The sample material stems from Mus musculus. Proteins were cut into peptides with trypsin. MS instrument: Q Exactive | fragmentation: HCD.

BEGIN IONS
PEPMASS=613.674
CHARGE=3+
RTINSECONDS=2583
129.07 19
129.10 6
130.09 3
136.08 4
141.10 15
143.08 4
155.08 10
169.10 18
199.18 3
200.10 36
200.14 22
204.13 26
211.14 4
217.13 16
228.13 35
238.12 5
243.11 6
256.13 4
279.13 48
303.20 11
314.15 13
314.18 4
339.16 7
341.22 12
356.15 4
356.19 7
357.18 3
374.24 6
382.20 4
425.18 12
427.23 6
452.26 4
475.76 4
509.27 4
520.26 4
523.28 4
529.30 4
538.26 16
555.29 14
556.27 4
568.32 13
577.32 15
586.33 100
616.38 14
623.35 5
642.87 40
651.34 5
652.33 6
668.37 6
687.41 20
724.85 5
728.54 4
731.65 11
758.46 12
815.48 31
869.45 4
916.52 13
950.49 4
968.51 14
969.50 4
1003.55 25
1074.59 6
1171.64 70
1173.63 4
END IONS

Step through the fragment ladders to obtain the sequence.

Precursor: m/z 613.674; charge: 3+; neutral mass: 1838.000 Da.

y series, read from the C-terminus, starting from water plus a proton (19.018):
y2 204.13: +185.11 = possibly G + K (order not shown)
y3 303.20: +99.07 = V
y4 374.24: +71.04 = A
y(n) 616.38: +242.14 = possibly E + L/I, or K + N (order not shown)
y(n) 687.41: +71.03 = A
y(n) 758.46: +71.05 = A
y(n) 815.48: +57.02 = G
y(n) 916.52: +101.04 = T
y(n) 1003.55: +87.03 = S
y(n) 1074.59: +71.04 = A
y(n) 1171.64: +97.05 = P
Gap between the last y ion and the whole peptide (MH+): 667.37 = an unassigned stretch

Reading the b ions from the N-terminus, with a proton (1.007) as the start:
b(n) 129.07: +128.06 = possibly Q, or A + G (order not shown)
b(n) 200.10: +71.03 = A
b(n) 555.29: +355.19 = an unassigned stretch
b(n) 668.37: +113.08 = L/I

What the steps support is [gap 128.06]A[gap 355.19]LPASTGAA[gap 242.14]AV[gap 185.11]; they leave the rest open. Read L as L or I.

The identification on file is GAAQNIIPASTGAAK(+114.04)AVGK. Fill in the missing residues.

GA weighs 128.059, for the gap of 128.06.
QNI weighs 355.186, for the gap of 355.19.
K(+114.04) weighs 242.138, for the gap of 242.14.
GK weighs 185.116, for the gap of 185.11.
Its calculated mass is 1838.001 Da, and the precursor gives 1838.000.

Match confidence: 99%
Peak annotations:
204.13  y2
303.20  y3
374.24  y4
616.38  y5
687.41  y6
758.46  y7
815.48  y8
916.52  y9
1003.55  y10
1074.59  y11
1171.64  y12
586.33  y12^2
642.87  y13^2
129.07  b2
200.10  b3
555.29  b6
668.37  b7
129.10  y1-18
130.09  y1-17
577.32  y12-18^2
425.18  b5-17
538.26  b6-17
651.34  b7-17
141.10  internal PA-28
143.08  internal AA
169.10  internal PA
200.14  internal NI-28
211.14  internal IP
228.13  internal NI
238.12  internal PAS-18
243.11  internal QN
256.13  internal PAS
314.15  internal AQN
314.18  internal AK(+114.04)
341.22  internal NII
356.19  internal QNI
357.18  internal PAST
427.23  internal AQNI